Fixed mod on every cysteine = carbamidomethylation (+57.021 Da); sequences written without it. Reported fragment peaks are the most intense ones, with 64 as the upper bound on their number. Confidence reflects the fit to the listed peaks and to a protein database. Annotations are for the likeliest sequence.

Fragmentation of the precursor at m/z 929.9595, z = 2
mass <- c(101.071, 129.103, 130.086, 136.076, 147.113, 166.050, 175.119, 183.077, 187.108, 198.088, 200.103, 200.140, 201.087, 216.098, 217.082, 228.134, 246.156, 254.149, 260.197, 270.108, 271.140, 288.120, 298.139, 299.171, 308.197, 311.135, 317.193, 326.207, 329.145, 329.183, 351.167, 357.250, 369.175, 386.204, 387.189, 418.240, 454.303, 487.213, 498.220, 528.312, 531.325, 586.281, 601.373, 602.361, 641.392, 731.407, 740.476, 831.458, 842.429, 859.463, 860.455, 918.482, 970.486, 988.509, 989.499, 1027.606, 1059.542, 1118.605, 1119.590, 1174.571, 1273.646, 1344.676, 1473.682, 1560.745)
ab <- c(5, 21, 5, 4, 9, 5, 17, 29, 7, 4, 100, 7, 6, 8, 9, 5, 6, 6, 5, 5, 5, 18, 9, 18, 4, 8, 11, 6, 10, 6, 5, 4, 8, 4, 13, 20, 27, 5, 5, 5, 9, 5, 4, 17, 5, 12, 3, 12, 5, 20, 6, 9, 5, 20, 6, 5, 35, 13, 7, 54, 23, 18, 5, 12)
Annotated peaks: {"101.07": "imm(Q)", "175.12": "y1", "183.08": "b2-17", "187.11": "internal VS", "200.10": "b2", "200.14": "internal QV-28", "201.09": "internal EA", "217.08": "internal SE", "228.13": "internal QV", "246.16": "y2", "270.11": "internal SEA-18", "288.12": "internal SEA", "299.17": "b3", "311.14": "internal AEQ-18", "317.19": "y3", "329.15": "internal AEQ", "369.18": "b4-17", "386.20": "b4", "387.19": "internal VSEA", "418.24": "y4", "498.22": "b5-17", "531.33": "y5", "586.28": "b6", "602.36": "y6", "731.41": "y7", "842.43": "y8-17", "859.46": "y8", "970.49": "y9-18", "988.51": "y9", "1059.54": "y10", "1174.57": "y11", "1273.65": "y12", "1344.68": "y13", "1560.75": "y15"}
Candidate: AQVSEAVDAEQEALTAAR (prob. 0.99)
PTMs: none | Molecular formula: C76H127N23O31 | Calculated mass: 1857.9068 Da | Backbone bonds with an ion: 16 of 17 | Source protein: MRS7 family protein (NCU03217, Q7SGV2) | Position in protein: 516-533

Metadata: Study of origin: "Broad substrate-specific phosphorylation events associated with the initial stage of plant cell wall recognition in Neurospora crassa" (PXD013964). Origin (species): Neurospora crassa. enzyme=trypsin. Which instrument? Q Exactive.